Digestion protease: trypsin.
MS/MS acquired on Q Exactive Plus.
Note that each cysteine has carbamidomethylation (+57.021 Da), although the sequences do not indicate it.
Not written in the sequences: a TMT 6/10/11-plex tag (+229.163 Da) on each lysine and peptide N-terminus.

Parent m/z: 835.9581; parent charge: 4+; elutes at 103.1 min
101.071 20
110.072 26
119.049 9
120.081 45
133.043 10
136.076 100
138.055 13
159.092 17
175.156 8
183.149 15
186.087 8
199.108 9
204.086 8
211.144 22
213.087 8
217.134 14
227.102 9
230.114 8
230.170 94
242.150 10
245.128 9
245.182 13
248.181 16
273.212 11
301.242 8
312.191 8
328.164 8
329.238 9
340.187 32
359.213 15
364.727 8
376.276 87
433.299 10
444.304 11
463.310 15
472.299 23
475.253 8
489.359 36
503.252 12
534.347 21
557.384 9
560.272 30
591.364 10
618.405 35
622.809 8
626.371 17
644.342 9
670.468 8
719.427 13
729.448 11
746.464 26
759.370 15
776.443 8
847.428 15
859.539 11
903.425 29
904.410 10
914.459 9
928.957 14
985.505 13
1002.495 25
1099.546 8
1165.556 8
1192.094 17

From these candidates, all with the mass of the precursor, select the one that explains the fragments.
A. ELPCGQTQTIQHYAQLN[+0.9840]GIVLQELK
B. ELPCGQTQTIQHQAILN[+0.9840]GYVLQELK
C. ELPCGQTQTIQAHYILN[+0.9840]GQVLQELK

C, namely ELPCGQTQTIQAHYILN[+0.9840]GQVLQELK.

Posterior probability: 0.90
Fragment matches:
  101.071 immonium Q
  110.072 immonium H
  133.043 immonium C(cam)
  136.076 immonium Y
  183.149 LP-CO internal
  186.087 GQ internal
  211.144 LP internal
  230.114 QT internal
  230.170 intact tag
  242.150 IQ internal
  245.182 y2++
  359.213 b1
  364.727 y4-H2O++
  376.276 y1
  444.304 a2
  472.299 b2
  489.359 y2
  618.405 y3
  729.448 y4-NH3
  746.464 y4
  847.428 b13++
  859.539 y5
  914.459 b6
  928.957 b14++
  985.505 b15++
  1099.546 b17++
  1192.094 b19++